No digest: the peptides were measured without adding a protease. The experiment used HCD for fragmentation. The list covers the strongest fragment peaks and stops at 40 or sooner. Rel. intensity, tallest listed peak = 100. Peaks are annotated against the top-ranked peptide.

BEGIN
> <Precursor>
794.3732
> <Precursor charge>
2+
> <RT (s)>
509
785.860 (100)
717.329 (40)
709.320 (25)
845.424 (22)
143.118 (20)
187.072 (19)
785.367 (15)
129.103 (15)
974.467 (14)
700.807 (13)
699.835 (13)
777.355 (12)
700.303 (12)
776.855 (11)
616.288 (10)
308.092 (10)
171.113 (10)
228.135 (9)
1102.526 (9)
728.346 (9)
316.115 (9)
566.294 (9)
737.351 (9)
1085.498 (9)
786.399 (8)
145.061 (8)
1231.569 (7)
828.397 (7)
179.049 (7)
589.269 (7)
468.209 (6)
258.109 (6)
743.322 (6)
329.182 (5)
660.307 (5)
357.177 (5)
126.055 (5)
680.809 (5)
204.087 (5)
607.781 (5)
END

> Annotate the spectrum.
{"precursor-NH3(2+)": 785.860, "y8": 717.329, "y14(2+)": 709.320, "y9": 845.424, "a2": 143.118, "internal GE": 187.072, "precursor-H2O(2+)": 785.367, "y10": 974.467, "y14-NH3(2+)": 700.807, "b14(2+)": 699.835, "y8-NH3": 700.303, "y12(2+)": 616.288, "b2": 171.113, "b3": 228.135, "y11": 1102.526, "b15(2+)": 728.346, "internal GEE": 316.115, "y11-NH3": 1085.498, "y12": 1231.569, "y9-NH3": 828.397, "y6": 589.269, "b5-H2O": 468.209, "internal EQ": 258.109, "b7": 743.322, "a4": 329.182, "y7": 660.307, "b4": 357.177, "y13(2+)": 680.809, "y12-NH3(2+)": 607.781}

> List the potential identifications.
GLGEEQEKGARGGEGN
Confidence: 99%

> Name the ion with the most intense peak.
m/z 785.860 is assigned as precursor-NH3(2+), that is, the whole peptide after loss of ammonia.

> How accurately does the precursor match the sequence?
The calculated m/z is 794.3715, so the error is +2.1 ppm.

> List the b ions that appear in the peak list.
b2, b3, b4, b7, b14 and b15.